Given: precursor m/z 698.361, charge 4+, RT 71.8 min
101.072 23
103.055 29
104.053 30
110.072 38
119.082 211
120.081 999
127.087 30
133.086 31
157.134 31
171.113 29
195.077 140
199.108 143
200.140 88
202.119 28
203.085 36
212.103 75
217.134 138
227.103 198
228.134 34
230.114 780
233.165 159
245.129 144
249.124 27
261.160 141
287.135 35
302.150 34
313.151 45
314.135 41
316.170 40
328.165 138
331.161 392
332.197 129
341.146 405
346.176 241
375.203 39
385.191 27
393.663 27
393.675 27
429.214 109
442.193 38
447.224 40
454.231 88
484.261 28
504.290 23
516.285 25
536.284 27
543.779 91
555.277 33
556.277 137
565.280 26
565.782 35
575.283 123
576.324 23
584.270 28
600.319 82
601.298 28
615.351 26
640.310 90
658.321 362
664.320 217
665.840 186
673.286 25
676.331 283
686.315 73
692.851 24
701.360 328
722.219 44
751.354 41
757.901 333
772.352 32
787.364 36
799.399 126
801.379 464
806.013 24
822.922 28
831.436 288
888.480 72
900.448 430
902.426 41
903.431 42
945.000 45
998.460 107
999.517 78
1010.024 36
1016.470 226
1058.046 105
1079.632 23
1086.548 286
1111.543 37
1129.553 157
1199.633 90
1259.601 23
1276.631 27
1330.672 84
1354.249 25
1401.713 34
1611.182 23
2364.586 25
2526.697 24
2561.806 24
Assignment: TQTPFTPENLFLAMLSVVHC[+57.0215]NSRK
Conf.: very high
Formula: C123H196N34O36S2
Calculated monoisotopic mass: 2789.3993 Da
From protein: Periphilin-1 (PPHLN1, Q8NEY8)
Location: 427-450
Protein's organism: Homo sapiens
Observed mass: 2789.415 Da
Stretches of unproven order: T1-Q2, P4-F5, P7-E8, N21-K24
Fragment ions: 101.072 (imm(Q)); 104.053 (imm(M)); 110.072 (imm(H)); 120.081 (imm(F)); 171.113 (internal TP-CO); 199.108 (internal TP); 200.140 (internal NL-CO); 202.119 (a2); 203.085 (internal AM); 212.103 (b2-H2O); 217.134 (internal PF-CO); 227.103 (internal PE); 228.134 (internal NL); 230.114 (b2); 233.165 (internal LF-CO); 245.129 (internal PF); 249.124 (internal FT); 261.160 (internal LF); 313.151 (b3-H2O); 314.135 (b3-NH3); 316.170 (internal LAM); 328.165 (internal TPF-H2O); 331.161 (b3); 332.197 (internal FLA); 341.146 (internal PEN); 346.176 (internal TPF); 375.203 (internal NLF); 442.193 (internal TPEN); 447.224 (internal TPFT); 454.231 (internal PENL); 504.290 (y4); 543.779 (y9++); 575.283 (b5); 600.319 (y10++); 601.298 (internal PENLF); 658.321 (b6-H2O); 664.320 (y5); 665.840 (y11++); 676.331 (b6); 686.315 (internal PFTPEN); 692.851 (y12-NH3++); 701.360 (y12++); 757.901 (y13++); 801.379 (y6); 822.922 (y14-NH3++); 831.436 (y14++); 900.448 (y7); 902.426 (b8); 903.431 (b8 isotope); 945.000 (y16++); 998.460 (b9-H2O); 999.517 (y8); 1016.470 (b9); 1058.046 (y18++); 1086.548 (y9); 1111.543 (b10-H2O); 1129.553 (b10); 1199.633 (y10); 1259.601 (b11-NH3); 1276.631 (b11); 1330.672 (y11); 1401.713 (y12)

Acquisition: Origin (species): Homo sapiens. Sample details: strain: U2OS; material: cells; method: Q Exactive HF; fraction: F6. Peptides were produced with trypsin as the protease. How were the ions fragmented? By HCD.